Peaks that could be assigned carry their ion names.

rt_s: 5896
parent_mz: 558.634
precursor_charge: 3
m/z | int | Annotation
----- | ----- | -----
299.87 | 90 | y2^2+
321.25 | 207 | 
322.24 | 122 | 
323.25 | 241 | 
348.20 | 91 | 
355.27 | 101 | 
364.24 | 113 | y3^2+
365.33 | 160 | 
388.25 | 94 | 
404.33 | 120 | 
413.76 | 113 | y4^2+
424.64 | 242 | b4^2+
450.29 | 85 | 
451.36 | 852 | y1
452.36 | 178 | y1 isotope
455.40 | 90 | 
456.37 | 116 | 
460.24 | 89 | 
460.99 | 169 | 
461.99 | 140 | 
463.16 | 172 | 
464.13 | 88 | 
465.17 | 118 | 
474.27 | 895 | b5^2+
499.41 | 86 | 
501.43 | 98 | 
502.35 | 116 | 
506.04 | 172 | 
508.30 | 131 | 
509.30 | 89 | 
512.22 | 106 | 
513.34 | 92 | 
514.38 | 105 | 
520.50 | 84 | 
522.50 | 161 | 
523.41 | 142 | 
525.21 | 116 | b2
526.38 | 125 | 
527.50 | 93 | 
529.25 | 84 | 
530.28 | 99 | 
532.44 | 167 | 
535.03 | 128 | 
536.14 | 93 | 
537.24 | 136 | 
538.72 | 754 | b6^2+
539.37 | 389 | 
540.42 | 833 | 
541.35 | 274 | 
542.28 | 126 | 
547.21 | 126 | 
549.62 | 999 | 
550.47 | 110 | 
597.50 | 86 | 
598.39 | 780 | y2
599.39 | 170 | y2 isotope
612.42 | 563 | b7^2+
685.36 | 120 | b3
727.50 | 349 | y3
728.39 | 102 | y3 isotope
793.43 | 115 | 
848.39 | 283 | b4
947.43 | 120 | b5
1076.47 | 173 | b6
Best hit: [TMTpro]-GYC[Carbamidomethyl]YVEFK[TMTpro]
Estimated probability: 0.99
PTMs: a TMTpro tag on the N-terminus, carbamidomethylation on C3 and a TMTpro tag on K8; Molecular formula: C66[13C]14H118N12[15N]4O20S; Calculated mass: 1672.8780 Da; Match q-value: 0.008; Taxon: Homo sapiens; Neutral mass: 1672.880 Da; Order not fixed by the main ion series: G1-Y2

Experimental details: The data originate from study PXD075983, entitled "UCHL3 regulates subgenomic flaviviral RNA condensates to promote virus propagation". Species of origin: Homo sapiens. Sample details: strain: HEK293; material: streptavidin pulldown of cell lysate; extract: biotinylated proteins (BASU proximity labelling, streptavidin enrichment); mixed conditions: ZIKV sfRNA-BoxB or control RNA motif, Zika virus or mock infection. Enzymatic digestion was performed using trypsin. Peptides were fragmented with CID and the spectra were recorded on Q Exactive HF. Expect fragment mass errors of up to 0.5 m/z.